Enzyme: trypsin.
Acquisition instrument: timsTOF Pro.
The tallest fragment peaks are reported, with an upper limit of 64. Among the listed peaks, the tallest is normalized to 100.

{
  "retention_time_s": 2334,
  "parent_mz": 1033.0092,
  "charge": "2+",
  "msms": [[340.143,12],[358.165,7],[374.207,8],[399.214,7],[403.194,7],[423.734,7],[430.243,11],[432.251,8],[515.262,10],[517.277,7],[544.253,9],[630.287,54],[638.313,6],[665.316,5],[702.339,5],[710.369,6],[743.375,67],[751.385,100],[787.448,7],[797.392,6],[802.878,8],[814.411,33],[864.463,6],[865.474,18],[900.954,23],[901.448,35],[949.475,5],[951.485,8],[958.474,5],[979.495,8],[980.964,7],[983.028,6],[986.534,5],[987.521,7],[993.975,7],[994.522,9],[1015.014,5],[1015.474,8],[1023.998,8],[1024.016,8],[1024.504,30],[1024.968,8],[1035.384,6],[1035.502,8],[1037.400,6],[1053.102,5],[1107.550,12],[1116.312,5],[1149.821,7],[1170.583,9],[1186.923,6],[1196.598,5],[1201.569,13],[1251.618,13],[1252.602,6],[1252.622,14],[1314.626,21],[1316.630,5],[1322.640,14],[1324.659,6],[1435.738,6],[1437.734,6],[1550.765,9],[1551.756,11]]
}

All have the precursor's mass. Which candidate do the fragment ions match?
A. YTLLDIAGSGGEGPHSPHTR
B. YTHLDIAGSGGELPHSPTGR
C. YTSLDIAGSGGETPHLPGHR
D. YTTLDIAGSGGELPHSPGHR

YTHLDIAGSGGELPHSPTGR (B). Matched b and y fragment ions: 2 for A, 19 for B, 3 for C and 2 for D.

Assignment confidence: confident
Fragment annotation: 430.243 (y4+) | 517.277 (y5+ +S) | 751.385 (y7+ +PH) | 864.463 (y8+ +L) | 1107.550 (y11+ +GGE) | 1251.618 (y13+ +GS) | 1322.640 (y14+ +A) | 1435.738 (y15+ +I) | 1550.765 (y16+ +D) | 900.954 (y18++ +HL) | 951.485 (y19++ +T) | 515.262 (b4+) | 630.287 (b5+ +D) | 743.375 (b6+ +I) | 814.411 (b7+ +A) | 958.474 (b9+ +GS) | 1015.474 (b10+ +G) | 1201.569 (b12+ +GE) | 1314.626 (b13+ +L) | 1023.998 (p-H2O++) | 1024.504 (p-NH3++) | 901.448 (y18++ 13C) | 1252.622 (y13+ 13C) | 1551.756 (y16+ 13C)